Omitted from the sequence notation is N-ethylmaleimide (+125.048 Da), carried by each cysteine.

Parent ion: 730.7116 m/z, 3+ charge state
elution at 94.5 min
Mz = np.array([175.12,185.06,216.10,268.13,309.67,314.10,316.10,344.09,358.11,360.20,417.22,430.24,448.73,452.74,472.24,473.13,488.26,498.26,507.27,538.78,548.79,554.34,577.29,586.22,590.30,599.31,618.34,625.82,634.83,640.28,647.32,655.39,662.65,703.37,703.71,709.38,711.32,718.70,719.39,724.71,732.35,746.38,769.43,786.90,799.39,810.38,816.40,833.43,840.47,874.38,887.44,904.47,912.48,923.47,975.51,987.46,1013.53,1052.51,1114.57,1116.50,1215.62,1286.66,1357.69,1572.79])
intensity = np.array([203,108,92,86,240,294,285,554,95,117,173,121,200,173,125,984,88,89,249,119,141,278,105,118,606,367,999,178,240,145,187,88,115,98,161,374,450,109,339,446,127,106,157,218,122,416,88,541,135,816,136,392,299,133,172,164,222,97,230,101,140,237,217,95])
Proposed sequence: AAEELREITTTAANTPAM[Oxidation]KR (prob. 99%)
Mods: oxidation on M18
Chemical formula: C90H156N28O33S
Theoretical neutral mass: 2189.1110 Da
Cleavages seen: 10 of 19
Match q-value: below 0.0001
Precursor neutral mass: 2189.113 Da
Stretches of unproven order: A1-E7, P16-K19
Ion assignments:
- 175.12: y1
- 216.10: int. NT
- 309.67: y5(2+)
- 360.20: y6(2+)
- 417.22: y7(2+)
- 452.74: y8(2+)
- 488.26: y9(2+)
- 498.26: b9-18(2+)
- 507.27: b9(2+)
- 538.78: y10(2+)
- 548.79: b10-18(2+)
- 554.34: y5-64
- 599.31: b11-18(2+)
- 618.34: y5
- 634.83: b12-18(2+)
- 655.39: y6-64
- 709.38: p-64(3+)
- 719.39: y6
- 724.71: p-18(3+)
- 769.43: y7-64
- 786.90: b15(2+)
- 799.39: b7
- 816.40: y7-17
- 833.43: y7
- 840.47: y8-64
- 887.44: y8-17
- 904.47: y8
- 912.48: b8
- 975.51: y9
- 1013.53: b9
- 1114.57: b10
- 1215.62: b11
- 1286.66: b12
- 1357.69: b13
- 1572.79: b15

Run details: The sample under study is from Drosophila melanogaster. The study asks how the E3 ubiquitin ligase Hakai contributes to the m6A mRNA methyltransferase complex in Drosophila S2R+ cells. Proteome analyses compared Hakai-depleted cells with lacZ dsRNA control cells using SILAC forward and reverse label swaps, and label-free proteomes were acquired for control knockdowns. Sample conditions: strain: S2R+; material: cells; genotype: control knockdown (lacZ dsRNA). Enzymatic digestion was performed using trypsin. The mass spectrometer used was Q Exactive Plus, with HCD as the fragmentation method.